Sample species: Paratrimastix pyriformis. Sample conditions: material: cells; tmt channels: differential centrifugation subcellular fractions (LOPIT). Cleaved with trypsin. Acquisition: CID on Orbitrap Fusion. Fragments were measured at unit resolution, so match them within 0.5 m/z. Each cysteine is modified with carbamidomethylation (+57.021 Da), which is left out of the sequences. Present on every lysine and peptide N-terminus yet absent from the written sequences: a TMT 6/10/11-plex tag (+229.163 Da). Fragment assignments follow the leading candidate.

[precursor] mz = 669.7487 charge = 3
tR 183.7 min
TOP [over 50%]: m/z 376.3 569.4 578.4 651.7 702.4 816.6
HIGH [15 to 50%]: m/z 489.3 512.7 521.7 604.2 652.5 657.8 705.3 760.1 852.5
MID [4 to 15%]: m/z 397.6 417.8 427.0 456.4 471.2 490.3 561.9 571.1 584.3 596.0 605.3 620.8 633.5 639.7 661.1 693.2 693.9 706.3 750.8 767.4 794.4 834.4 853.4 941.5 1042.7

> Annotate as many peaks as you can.
- y1 +K, 376.3
- y2 +L, 489.3
- y3 +D, 604.2
- y4 +T, 705.3
- y5 +F, 852.5
- b2 +II, 456.4
- b3 +Q, 584.3
- b5 +PL, 794.4
- b6 +F, 941.5
- b7 +T, 1042.7
- b7^2, 521.7
- b8^2 +L, 578.4
- b9^2 +F, 651.7
- b10^2 +T, 702.4
- b11^2 +D, 760.1
- b12^2 +L, 816.6
- y5-H2O, 834.4
- y11-H2O^2, 767.4
- b7-H2O^2, 512.7
- b8-H2O^2, 569.4
- b11-H2O^2, 750.8
- b6^2 or y2-H2O, 471.2
- y2 M+1, 490.3
- y3 M+1, 605.3
- y4 M+1, 706.3
- y5 M+1, 853.4

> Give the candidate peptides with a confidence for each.
IIQPLFTLFTDLK 99%

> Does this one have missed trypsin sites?
No.

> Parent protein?
Non-specific serine/threonine protein kinase (PAPYR_10466, A0ABQ8UD23), residues 54 to 66.

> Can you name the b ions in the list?
b2, b3, b5, b6, b7, b8, b9, b10, b11 and b12.

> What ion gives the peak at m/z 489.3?
m/z: 489.3 | Ion: y2 | Description: the last 2 residues (LK), charge 1+